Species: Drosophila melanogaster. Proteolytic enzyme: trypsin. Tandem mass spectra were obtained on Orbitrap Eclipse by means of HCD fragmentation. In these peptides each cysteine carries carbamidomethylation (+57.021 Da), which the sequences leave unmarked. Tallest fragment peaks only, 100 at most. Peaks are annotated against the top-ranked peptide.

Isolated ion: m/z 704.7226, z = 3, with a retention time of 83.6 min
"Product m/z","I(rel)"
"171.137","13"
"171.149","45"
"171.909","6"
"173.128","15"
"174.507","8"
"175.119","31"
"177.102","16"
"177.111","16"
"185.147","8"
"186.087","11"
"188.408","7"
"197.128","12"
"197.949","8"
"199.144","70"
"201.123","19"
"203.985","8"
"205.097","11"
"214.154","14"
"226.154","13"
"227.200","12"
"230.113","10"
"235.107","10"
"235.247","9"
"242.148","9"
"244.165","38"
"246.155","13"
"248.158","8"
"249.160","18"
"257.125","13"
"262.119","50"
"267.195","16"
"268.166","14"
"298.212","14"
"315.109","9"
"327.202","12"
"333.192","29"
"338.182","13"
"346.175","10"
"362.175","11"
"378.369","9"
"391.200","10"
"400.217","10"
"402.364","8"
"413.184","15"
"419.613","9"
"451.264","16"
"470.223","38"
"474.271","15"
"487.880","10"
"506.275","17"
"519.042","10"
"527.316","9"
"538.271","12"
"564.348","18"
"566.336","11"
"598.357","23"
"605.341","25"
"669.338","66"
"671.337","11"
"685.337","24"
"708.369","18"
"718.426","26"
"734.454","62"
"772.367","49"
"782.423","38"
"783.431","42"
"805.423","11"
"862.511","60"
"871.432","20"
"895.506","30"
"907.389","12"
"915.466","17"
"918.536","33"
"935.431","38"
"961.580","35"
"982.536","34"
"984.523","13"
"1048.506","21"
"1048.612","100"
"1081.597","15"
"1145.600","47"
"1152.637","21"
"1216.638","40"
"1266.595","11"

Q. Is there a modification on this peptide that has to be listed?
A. Yes, it carries oxidation on M17.

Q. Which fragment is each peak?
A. 175.12 is y1+ +R, 246.16 is y2+ +A, 506.28 is y4+ +M[Oxidation]I, 669.34 is y5+ +Y, 782.42 is y6+ +L, 895.51 is y7+ +L, 982.54 is y8+ +S, 1145.60 is y9+ +Y, 1216.64 is y10+ +A, 199.14 is b2+ +VV, 298.21 is b3+ +V, 527.32 is b6+ +TGA, 598.36 is b7+ +A, 783.43 is b9+ +GQ, 605.34 is y5-CH4SO+, 718.43 is y6-CH4SO+, 918.54 is y8-CH4SO+, 1081.60 is y9-CH4SO+, 1152.64 is y10-CH4SO+, 171.15 is a2+, 230.11 is int. TGA, 257.13 is int. AGQ

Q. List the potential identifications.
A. VVVTGAAGQIAYSLLYM[Oxidation]IAR - very high, 99%
Likely interfering peptide: GFGVSVQGIIIYR, charge 2, m/z 704.90; its peaks: 205.10 is b2+, 262.12 is b3+, 338.18 is y2+, 451.26 is y3+, 564.35 is y4+, 734.45 is y6+, 862.51 is y7+, 961.58 is y8+, 1048.61 is y9+